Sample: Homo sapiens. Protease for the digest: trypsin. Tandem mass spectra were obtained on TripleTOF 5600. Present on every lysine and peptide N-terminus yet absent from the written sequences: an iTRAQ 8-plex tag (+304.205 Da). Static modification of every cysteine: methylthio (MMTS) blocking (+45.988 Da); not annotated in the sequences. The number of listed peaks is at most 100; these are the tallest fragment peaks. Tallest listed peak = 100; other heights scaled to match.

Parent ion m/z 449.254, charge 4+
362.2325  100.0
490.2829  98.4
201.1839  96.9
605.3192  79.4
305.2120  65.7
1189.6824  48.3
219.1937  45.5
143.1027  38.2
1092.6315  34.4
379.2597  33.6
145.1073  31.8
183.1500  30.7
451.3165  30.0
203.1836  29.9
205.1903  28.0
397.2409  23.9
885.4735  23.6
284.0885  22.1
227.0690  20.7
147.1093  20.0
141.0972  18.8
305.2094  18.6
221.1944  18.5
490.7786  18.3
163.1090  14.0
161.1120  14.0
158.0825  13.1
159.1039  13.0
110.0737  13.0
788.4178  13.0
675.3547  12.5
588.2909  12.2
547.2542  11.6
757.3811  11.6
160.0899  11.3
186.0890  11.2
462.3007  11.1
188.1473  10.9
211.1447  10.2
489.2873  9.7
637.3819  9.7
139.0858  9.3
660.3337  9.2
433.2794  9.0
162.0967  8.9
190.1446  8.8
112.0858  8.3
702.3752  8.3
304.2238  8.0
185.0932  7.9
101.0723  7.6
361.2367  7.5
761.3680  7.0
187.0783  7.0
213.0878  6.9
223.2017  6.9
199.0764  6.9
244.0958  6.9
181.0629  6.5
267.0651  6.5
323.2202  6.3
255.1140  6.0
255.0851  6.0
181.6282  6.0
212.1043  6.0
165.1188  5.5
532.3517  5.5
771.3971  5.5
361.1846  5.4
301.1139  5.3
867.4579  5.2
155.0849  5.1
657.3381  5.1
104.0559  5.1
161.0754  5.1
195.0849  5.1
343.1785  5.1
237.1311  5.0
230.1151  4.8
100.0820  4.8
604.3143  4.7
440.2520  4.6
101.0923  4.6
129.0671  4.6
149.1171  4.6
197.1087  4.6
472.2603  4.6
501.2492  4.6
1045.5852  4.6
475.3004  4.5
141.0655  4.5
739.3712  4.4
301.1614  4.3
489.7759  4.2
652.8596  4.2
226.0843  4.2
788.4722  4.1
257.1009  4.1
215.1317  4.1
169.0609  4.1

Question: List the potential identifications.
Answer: GQDPLADRGEK (99%)

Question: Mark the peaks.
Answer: b1 at 362.2325, b3 at 605.3192, cleaved tag at 305.2120, y8 at 1189.6824, y7 at 1092.6315, y1 at 451.3165, y4^2 at 397.2409, b3-NH3 at 588.2909, a2 at 462.3007, y3 at 637.3819, immonium R-NH3 at 112.0858, b4 at 702.3752, immonium Q at 101.0723, y9^2 at 652.8596

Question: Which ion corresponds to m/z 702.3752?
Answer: For m/z 702.3752, the assignment is b4: the first 4 residues (GQDP), charge 1+.

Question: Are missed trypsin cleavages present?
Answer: 1, on the C-terminal side of R8.

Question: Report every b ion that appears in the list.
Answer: b1, b3 and b4.